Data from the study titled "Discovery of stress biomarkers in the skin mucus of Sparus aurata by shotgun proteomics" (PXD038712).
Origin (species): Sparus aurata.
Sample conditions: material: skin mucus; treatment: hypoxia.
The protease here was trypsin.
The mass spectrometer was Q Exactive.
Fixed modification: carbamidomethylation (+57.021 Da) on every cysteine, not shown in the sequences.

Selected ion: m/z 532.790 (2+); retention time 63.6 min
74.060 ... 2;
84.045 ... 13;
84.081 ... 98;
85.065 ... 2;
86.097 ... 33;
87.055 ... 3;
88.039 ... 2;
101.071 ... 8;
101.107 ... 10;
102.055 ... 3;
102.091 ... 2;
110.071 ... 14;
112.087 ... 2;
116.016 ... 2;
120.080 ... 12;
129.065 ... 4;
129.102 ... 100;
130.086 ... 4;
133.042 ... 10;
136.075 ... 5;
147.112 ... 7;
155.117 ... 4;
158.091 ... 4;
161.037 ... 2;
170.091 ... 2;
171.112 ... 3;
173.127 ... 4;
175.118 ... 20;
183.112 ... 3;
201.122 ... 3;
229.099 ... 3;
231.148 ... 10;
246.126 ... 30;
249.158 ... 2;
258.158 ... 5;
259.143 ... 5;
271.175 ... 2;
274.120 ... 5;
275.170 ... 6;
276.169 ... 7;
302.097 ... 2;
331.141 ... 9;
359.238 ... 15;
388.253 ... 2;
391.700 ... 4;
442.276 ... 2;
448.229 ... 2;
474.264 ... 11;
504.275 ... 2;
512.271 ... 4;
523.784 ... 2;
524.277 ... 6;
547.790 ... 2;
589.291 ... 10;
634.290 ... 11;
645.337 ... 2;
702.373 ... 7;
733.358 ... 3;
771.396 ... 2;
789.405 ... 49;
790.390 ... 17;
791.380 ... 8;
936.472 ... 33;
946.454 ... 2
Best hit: KFSIDDALR
Assignment confidence: 99%
Also possible: none found
Formula: C47H77N13O15
Monoisotopic mass: 1063.5662 Da
Explained intensity: 51%
Fragment annotation:
175.12 → y1+
359.24 → y3+
474.26 → y4+
589.29 → y5+
702.37 → y6+
789.41 → y7+
936.47 → y8+
276.17 → b2+
158.09 → y1-NH3+
271.18 → y2-NH3+
771.40 → y7-H2O+
258.16 → b2-H2O+
259.14 → b2-NH3+
101.11 → a1+
523.78 → prec-H2O++
524.28 → prec-NH3++
302.10 → int. DDA
84.08 → K-NH3 immonium
86.10 → L/I immonium
88.04 → D immonium
112.09 → R-NH3 immonium
120.08 → F immonium